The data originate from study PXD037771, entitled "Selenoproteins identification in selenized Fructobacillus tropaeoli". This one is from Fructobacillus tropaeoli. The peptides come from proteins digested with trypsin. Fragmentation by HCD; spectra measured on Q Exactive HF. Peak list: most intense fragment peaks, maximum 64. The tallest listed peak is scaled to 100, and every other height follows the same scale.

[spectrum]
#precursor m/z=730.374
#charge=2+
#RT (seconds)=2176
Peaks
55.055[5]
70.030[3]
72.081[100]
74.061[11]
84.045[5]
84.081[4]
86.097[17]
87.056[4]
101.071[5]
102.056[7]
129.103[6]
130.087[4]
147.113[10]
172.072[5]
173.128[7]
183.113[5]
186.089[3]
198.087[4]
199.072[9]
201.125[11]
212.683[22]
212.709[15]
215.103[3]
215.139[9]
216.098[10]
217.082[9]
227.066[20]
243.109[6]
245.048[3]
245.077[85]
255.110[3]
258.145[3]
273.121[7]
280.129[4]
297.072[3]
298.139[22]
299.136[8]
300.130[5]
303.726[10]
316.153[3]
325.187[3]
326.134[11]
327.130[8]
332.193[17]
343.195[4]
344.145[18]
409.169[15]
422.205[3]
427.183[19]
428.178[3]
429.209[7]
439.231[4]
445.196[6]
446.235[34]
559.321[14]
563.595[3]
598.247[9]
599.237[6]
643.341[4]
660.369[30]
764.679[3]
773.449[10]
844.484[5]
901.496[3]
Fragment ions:
y1 147.113
y3 332.193
y4 446.235
y5 559.321
y6 660.369
y7 773.449
y8 844.484
b2 245.077
b3 344.145
b4 445.196
y1-H2O 129.103
y1-NH3 130.087
y2-NH3 258.145
y4-NH3 429.209
y6-NH3 643.341
b2-H2O 227.066
b3-H2O 326.134
b4-H2O 427.183
b6-H2O 598.247
b6-NH3 599.237
a1 102.056
a2 217.082
a3 316.153
int NG 172.072
int VT-CO 173.128
int VT-H2O 183.113
int GQ 186.089
int TN-H2O 198.087
int VT 201.125
int DV 215.103
int IT 215.139
int TN 216.098
int NGA 243.109
int TNG-H2O 255.110
int TNG 273.121
int NGQ 300.130
int GAIT 343.195
Imm-V 72.081
Imm-T 74.061
Imm-E-H2O 84.045
Imm-K-NH3 84.081
Imm-L/I 86.097
Imm-N 87.056
Imm-Q 101.071
Peptide call: EDVTNGAITINGQK (very high)
Chemical formula: C60H102N18O24 | Calculated monoisotopic mass: 1458.7314 Da | Explained intensity: 79% | Bond coverage: 10 of 13 | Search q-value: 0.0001 | Source protein: Tyrosine--tRNA ligase (tyrS, A0A3F3HG44)